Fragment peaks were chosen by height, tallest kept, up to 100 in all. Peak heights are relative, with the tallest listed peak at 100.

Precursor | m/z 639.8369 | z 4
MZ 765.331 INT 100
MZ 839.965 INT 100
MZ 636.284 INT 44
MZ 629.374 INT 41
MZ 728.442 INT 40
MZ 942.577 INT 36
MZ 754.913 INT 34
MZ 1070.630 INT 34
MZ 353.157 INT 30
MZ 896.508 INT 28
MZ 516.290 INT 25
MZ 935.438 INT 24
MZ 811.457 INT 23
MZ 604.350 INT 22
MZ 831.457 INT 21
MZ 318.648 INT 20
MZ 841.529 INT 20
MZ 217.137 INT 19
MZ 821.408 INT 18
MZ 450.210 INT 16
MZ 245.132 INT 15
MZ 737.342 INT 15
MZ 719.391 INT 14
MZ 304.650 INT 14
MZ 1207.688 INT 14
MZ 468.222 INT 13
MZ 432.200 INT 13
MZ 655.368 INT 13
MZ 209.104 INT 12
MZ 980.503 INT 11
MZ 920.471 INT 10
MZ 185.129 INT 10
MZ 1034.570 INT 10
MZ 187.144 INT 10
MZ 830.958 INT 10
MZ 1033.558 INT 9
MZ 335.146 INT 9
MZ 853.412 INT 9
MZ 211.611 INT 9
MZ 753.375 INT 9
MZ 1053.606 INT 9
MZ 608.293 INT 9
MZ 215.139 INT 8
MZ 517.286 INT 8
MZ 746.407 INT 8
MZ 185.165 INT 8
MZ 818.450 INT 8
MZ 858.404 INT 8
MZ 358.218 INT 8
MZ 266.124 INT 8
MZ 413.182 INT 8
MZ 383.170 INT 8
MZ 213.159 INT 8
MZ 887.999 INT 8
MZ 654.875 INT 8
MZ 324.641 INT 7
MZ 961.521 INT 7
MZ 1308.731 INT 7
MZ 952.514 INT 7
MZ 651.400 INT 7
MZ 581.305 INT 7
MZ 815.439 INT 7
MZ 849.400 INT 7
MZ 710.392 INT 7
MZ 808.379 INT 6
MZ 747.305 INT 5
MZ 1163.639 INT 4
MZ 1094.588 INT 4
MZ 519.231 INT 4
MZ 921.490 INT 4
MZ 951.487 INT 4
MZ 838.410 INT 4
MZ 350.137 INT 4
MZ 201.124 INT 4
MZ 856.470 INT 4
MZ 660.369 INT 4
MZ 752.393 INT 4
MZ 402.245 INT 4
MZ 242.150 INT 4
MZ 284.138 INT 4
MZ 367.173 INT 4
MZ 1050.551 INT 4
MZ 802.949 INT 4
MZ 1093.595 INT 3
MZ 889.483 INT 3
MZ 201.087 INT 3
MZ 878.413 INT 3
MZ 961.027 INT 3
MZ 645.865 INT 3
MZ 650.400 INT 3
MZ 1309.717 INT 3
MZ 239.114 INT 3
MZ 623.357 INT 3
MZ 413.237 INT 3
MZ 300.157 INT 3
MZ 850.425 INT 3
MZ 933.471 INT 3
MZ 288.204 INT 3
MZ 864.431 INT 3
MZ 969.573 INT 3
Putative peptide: HAGSPWEIGLAETHQTLVLNNLR - high
Modifications: none | Cleavages seen: 20 of 22 | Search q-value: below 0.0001 | Residues the ladder does not order: H1-A2, L22-R23
Assigned peaks:
m/z 185.129: internal-LA
m/z 185.165: internal-LV-CO
m/z 187.144: internal-TL-CO
m/z 201.087: internal-AE
m/z 209.104: b2
m/z 213.159: internal-LV
m/z 215.139: internal-TL
m/z 239.114: internal-TH
m/z 242.150: internal-GLA
m/z 266.124: b3
m/z 284.138: internal-PW
m/z 288.204: y2
m/z 300.157: internal-EIG
m/z 318.648: b6++
m/z 335.146: b4-H2O
m/z 353.157: b4
m/z 367.173: internal-THQ
m/z 383.170: b7++
m/z 402.245: y3
m/z 413.182: internal-PWE
m/z 413.237: internal-EIGL
m/z 432.200: b5-H2O
m/z 450.210: b5
m/z 468.222: b9++
m/z 516.290: y4
m/z 604.350: y10++
m/z 608.293: a6
m/z 629.374: y5
m/z 636.284: b6
m/z 645.865: y11-H2O++
m/z 654.875: y11++
m/z 710.392: y12-H2O++
m/z 719.391: y12++
m/z 728.442: y6
m/z 737.342: a7
m/z 746.407: y13-NH3++
m/z 754.913: y13++
m/z 765.331: b7
m/z 802.949: y14-NH3++
m/z 811.457: y14++
m/z 830.958: y15-H2O++
m/z 831.457: y15-NH3++
m/z 839.965: y15++
m/z 841.529: y7
m/z 849.400: b16-H2O++
m/z 850.425: a8
m/z 858.404: b16++
m/z 878.413: b8
m/z 887.999: y16-NH3++
m/z 896.508: y16++
m/z 935.438: b9
m/z 942.577: y8
m/z 952.514: y17-NH3++
m/z 961.027: y17++
m/z 961.521: y17++ isotope
m/z 1053.606: y9-NH3
m/z 1070.630: y9
m/z 1093.595: y19-H2O++
m/z 1207.688: y10
m/z 1308.731: y11

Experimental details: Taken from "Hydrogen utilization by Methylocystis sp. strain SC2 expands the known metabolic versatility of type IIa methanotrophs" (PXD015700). Sample: Methylocystis hydrogenophila. Recorded for this sample: strain: SC2; material: cells. The digesting enzyme was trypsin. The spectra were recorded on Q Exactive.